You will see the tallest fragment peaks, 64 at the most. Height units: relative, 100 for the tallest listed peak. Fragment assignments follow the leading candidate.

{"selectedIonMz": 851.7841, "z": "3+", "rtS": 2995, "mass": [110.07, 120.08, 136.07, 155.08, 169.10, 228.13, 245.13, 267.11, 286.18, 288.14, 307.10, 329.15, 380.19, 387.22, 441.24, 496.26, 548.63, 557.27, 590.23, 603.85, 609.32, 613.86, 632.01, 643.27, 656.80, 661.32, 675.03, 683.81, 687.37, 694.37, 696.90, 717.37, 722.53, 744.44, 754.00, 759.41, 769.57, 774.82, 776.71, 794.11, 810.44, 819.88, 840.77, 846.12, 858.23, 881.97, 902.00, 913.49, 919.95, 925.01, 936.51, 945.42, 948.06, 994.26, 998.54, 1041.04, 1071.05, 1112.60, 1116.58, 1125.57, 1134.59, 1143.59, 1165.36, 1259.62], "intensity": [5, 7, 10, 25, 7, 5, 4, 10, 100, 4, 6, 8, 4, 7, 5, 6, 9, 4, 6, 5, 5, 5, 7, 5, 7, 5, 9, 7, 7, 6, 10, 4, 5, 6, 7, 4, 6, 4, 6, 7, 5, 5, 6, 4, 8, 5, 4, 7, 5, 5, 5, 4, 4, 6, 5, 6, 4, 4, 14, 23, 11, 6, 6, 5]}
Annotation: {"110.07": "immonium H", "267.11": "b2", "286.18": "y3", "380.19": "b3", "387.22": "y4", "603.85": "b11-H2O^2", "696.90": "b13^2", "744.44": "b14-H2O^2", "846.12": "p-NH3^3", "881.97": "b16-H2O^2", "998.54": "b9", "1125.57": "b21-H2O^2", "1134.59": "b21^2"}
Peptide candidates:
1) EHILPSLAHLLPALDC(+57.02)LEGSTPGL (prob. 0.90)
PTMs: carbamidomethylation on C16
Theoretical neutral mass: 2552.3309 Da
Error: -0.2 ppm
Matched intensity: 38%
Backbone bonds with an ion: 6 of 23
Source protein: Haloacid dehalogenase-like hydrolase domain-containing protein 3 (HDHD3, Q9BSH5)
Location: 228-251
Species: Homo sapiens
Neutral mass: 2552.330 Da
Order not shown by the fragments: E1-H2, L4-H9, L10-A13, L14-S20, P22-L24

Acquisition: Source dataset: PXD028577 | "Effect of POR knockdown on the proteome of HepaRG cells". Organism: Homo sapiens. Recorded for this sample: strain: HepaRG; material: differentiated HepaRG cells. Cleavage enzyme: trypsin. These spectra were measured on 6550 iFunnel Q-TOF LC/MS.